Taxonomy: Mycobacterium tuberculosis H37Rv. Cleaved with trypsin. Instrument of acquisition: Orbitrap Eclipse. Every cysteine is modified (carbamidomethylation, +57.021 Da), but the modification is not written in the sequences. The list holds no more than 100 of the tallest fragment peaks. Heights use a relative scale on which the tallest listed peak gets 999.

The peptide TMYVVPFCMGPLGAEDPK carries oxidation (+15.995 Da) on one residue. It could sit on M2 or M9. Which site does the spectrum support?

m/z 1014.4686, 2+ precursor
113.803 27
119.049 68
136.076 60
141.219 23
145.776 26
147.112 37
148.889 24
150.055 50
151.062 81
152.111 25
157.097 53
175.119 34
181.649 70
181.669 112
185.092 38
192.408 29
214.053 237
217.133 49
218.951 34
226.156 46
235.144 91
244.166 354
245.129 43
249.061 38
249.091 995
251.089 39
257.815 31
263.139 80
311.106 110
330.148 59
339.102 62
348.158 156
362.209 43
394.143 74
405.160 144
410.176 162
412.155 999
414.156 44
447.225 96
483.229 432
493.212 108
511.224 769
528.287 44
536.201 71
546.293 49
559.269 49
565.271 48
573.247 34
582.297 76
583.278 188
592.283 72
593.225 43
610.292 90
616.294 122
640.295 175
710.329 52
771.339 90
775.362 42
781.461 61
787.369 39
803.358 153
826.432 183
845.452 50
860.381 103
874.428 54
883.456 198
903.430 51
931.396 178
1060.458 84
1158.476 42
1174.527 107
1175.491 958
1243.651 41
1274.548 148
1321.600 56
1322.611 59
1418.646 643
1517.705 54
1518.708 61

What is seen for b2 at 249.091, b3 at 412.155 and b4 at 511.224 fits M2 and does not fit M9. The answer is M2, corresponding to TM[Oxidation]YVVPFCMGPLGAEDPK.

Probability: 99%
Annotation: 147.11 is y1, 244.17 is y2, 559.27 is y5, 616.29 is y6, 826.43 is y8, 883.46 is y9, 1174.53 is y11, 1321.60 is y12, 1418.65 is y13, 1517.71 is y14, 249.09 is b2, 412.16 is b3, 511.22 is b4, 610.29 is b5, 226.16 is y2-H2O, 185.09 is b2-CH4SO, 348.16 is b3-CH4SO, 394.14 is b3-H2O, 447.23 is b4-CH4SO, 493.21 is b4-H2O, 546.29 is b5-CH4SO, 592.28 is b5-H2O, 483.23 is a4, 582.30 is a5, 217.13 is int PF-CO, 235.14 is int YV-CO, 245.13 is int PF, 263.14 is int YV, 311.11 is int M[Oxidation]Y, 362.21 is int YVV, 405.16 is int PFC, 410.18 is int M[Oxidation]YV, 536.20 is int PFCM, 593.23 is int PFCMG, 136.08 is immonium Y, 1322.61 is y12 iso1, 1518.71 is y14 iso1